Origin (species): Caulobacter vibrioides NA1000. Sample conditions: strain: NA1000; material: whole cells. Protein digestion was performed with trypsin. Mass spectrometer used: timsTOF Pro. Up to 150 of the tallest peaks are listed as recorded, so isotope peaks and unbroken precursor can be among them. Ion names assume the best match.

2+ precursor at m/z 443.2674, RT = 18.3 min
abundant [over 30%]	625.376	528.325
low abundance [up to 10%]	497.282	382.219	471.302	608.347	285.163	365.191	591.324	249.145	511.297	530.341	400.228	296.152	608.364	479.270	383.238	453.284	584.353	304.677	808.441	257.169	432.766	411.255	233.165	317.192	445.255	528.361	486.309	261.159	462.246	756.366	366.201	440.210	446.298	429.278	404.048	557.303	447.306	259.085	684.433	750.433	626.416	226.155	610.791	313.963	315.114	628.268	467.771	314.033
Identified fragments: 625.376 (y6), 528.325 (y5), 382.219 (internal-PGAR), 471.302 (y4), 608.347 (y6-17), 511.297 (y5-17), 479.270 (internal-PGARP), 383.238 (y3-17), 304.677 (y6-17^2), 233.165 (a2), 261.159 (b2), 226.155 (y2-18)
ID: FLPGARPK
Conf.: 85%
Modifications: none
Elemental formula: C42H68N12O9
Precursor mass error: -3.4 ppm
Intensity explained: 76%
Backbone bonds with an ion: 3 of 7
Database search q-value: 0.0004
Protein: Bifunctional uridylyltransferase/uridylyl-removing enzyme (glnD, B8GWX0)
Position in protein: 368-375
Species: Caulobacter vibrioides
Neutral mass: 884.520 Da
Stretches of unproven order: F1-L2, A5-K8